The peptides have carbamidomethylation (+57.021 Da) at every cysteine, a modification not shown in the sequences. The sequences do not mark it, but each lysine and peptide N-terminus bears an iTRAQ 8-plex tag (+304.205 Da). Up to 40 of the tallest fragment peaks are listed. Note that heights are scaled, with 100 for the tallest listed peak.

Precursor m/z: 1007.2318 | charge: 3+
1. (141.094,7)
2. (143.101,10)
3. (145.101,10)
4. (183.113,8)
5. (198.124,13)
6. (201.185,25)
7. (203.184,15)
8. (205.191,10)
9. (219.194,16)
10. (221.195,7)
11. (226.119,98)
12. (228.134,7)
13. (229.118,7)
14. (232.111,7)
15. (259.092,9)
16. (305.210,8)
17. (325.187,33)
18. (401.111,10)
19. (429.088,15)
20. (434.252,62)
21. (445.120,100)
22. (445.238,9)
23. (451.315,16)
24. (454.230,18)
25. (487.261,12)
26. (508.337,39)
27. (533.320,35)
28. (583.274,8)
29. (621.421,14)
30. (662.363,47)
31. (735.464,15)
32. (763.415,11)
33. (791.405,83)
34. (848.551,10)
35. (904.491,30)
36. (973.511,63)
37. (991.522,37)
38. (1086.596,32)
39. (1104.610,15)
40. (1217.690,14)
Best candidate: EVEEISLLLPQVEECVLNLGK
Match confidence: almost certain
Modifications: only the fixed ones; Calculated mass: 3018.6772 Da; Mass error: -1.2 ppm; Bonds covered: 13 of 20; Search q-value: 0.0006; Neutral mass: 3018.674 Da; Residues whose order the peaks leave open: L9-V16
Ion assignments: 451.315 is y1 +K; 508.337 is y2 +G; 621.421 is y3 +L; 735.464 is y4 +N; 848.551 is y5 +L; 434.252 is b1 +E; 533.320 is b2 +V; 662.363 is b3 +E; 791.405 is b4 +E; 904.491 is b5 +I; 991.522 is b6 +S; 1104.610 is b7 +L; 1217.690 is b8 +L; 973.511 is b6-H2O; 1086.596 is b7-H2O; 763.415 is a4; 198.124 is int PQ-CO; 226.119 is int PQ; 228.134 is int QV; 229.118 is int VE; 259.092 is int EE; 325.187 is int PQV; 454.230 is int PQVE; 583.274 is int PQVEE; 305.210 is intact tag

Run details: The sample was sourced from Rattus rattus. Conditions of this sample: material: INS-1E insulinoma cells; strain: INS-1E. Peptides were generated by digestion with trypsin. Peptides were fragmented with HCD and the spectra were recorded on LTQ Orbitrap Velos.